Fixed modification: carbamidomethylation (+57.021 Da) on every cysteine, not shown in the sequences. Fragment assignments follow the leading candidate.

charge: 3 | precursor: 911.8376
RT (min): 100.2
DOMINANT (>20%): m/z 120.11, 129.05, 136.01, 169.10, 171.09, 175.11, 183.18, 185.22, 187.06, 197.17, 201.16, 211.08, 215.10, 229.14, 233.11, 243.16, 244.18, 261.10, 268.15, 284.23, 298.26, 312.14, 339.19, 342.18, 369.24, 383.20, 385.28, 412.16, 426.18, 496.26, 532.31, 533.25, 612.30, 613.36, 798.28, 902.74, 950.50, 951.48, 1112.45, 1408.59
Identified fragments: none made
Interpretation: unidentified

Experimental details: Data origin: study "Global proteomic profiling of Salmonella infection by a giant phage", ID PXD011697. The sample was prepared from Salmonella phage SPN3US. Enzyme: trypsin. Acquisition instrument: Orbitrap Fusion Lumos. Fragment tolerance: 0.5 m/z.